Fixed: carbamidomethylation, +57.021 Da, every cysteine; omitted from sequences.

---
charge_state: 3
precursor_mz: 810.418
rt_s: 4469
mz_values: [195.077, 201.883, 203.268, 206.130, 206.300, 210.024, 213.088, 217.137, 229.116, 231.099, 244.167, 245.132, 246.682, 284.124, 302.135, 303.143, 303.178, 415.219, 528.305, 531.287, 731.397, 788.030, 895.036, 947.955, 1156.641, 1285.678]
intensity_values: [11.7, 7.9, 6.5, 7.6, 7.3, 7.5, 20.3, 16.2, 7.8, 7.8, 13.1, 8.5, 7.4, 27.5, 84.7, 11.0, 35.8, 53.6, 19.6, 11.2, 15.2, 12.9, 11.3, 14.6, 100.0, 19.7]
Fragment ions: y2 at 303.178, y4 at 531.287, y6 at 731.397, y10 at 1156.641, y11 at 1285.678, b2 at 231.099, b3 at 302.135, b4 at 415.219, b5 at 528.305, b2-H2O at 213.088, b3-H2O at 284.124, internal-LD at 229.116
Potential peptides:
1. [Acetyl]-STALISTEDALEPSLQSLLDQR, 0.90
PTMs: acetylation on the N-terminus
Elemental formula: C103H173N27O40
Monoisotopic mass: 2428.2333 Da
Cleavages seen: 9 of 21
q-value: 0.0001
Organism: Gibberella zeae
Measured neutral mass: 2428.232 Da
Stretches of unproven order: S1-T2, S6-L11, P13-Q16, S17-L18, L19-D20, Q21-R22

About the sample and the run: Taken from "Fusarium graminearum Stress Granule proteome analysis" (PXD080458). This sample is of Fusarium graminearum origin. Sample details: extract: stress granule-enriched fraction. Enzyme used for proteolysis: trypsin. For these measurements the instrument was Q Exactive.